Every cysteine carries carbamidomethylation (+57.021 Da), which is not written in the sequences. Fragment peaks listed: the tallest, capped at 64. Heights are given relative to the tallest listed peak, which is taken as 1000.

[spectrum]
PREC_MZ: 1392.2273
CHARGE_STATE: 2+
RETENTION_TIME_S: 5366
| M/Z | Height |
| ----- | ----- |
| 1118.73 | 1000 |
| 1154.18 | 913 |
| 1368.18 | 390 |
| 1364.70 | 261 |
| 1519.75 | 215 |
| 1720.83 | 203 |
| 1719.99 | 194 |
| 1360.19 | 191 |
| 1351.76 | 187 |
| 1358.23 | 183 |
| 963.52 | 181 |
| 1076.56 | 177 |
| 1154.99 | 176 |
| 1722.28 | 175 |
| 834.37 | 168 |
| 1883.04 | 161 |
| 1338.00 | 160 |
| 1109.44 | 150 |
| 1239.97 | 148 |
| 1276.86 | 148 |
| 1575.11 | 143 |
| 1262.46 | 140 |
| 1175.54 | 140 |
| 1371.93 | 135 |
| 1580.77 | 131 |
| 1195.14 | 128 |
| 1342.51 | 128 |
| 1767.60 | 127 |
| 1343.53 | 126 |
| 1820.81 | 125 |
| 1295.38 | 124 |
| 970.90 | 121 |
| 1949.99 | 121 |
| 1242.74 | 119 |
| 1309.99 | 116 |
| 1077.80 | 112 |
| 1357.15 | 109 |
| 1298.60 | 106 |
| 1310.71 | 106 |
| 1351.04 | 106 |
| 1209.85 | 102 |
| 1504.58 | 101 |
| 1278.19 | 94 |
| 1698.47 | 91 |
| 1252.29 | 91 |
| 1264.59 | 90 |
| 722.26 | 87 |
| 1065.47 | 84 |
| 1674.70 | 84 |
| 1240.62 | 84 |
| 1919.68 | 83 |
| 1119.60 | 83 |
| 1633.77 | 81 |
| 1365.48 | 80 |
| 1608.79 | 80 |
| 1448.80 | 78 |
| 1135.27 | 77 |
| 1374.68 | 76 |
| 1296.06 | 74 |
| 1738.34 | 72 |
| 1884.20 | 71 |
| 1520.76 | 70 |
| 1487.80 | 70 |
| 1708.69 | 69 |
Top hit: ISYIAPAGQYSLQDTVLELEFQGIK (probable)
Chemical formula: C128H199N29O40 | Calculated monoisotopic mass: 2782.4429 Da | Precursor error: -1.0 ppm | Explained intensity: 41% | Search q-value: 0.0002
Annotation: 834.37 y7 | 963.52 y8 +E | 1076.56 y9 +L | 1175.54 y10 +V | 1276.86 y11 +T | 1519.75 y13 +QD | 1719.99 y15 +SL | 1883.04 y16 +Y | 1118.73 y20²⁺ | 1154.18 y21²⁺ +A | 1264.59 b12 | 1608.79 b15 +QDT | 1820.81 b17 +VL | 1949.99 b18 +E | 1520.76 y13 isotope | 1720.83 y15 isotope | 1884.20 y16 isotope

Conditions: Cleaved with trypsin. Fragmentation: CID. Fragments were measured at unit resolution, so match them within 0.5 m/z.